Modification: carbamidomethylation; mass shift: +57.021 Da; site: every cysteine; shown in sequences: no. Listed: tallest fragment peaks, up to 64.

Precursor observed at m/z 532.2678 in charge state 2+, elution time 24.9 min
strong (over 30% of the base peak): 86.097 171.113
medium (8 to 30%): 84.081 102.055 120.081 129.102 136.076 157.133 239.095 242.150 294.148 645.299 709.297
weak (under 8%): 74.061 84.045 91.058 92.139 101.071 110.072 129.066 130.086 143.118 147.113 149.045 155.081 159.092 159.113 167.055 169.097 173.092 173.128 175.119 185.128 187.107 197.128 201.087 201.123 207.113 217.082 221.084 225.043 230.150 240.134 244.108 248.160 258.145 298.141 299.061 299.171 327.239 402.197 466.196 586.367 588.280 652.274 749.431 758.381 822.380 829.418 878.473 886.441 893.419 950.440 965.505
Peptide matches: {"IGAIGWGDM(+15.99)K": "secure, 99%"}
Mods: oxidation on M9 | Calculated monoisotopic mass: 1062.5168 Da | Mass error: +4.0 ppm | Share of listed intensity explained: 64% | Protein match: Peptidase C39-like domain-containing protein (RIL182_01041, C7G6M4)
Ions assigned: 84.081 is immonium K-17 | 86.097 is immonium L/I | 101.071 is int(GA-28) | 129.066 is int(GA) | 129.102 is y1-18 | 130.086 is y1-17 | 143.118 is a2 | 147.113 is y1 | 157.133 is int(AI-28) | 159.092 is immonium W | 171.113 is b2 | 185.128 is int(AI) | 230.150 is y2-64 | 242.150 is b3 | 244.108 is int(GW) | 294.148 is y2 | 299.171 is int(GAIG) | 402.197 is y4-64 | 466.196 is y4 | 588.280 is y5-64 | 645.299 is y6-64 | 652.274 is y5 | 709.297 is y6 | 758.381 is y7-64 | 822.380 is y7 | 829.418 is y8-64 | 886.441 is y9-64 | 893.419 is y8 | 950.440 is y9
Further peaks fit a co-eluting peptide: VSEYGLQLR/2 at m/z 532.79, with 175.119 is y1 | 187.107 is b2 | 586.367 is y5 | 749.431 is y6 | 878.473 is y7 | 965.505 is y8

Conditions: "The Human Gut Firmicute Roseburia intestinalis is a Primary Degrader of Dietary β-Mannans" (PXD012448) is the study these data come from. Organism(s): Roseburia intestinalis L1-82. Conditions of this sample: strain: L1-82; genome: PRJNA30005; medium: YCFA with 0.5% acetylated galactoglucomannan; time: mid-exponential phase. Proteins were subjected to digestion with trypsin. Recorded with HCD fragmentation (instrument: Q Exactive).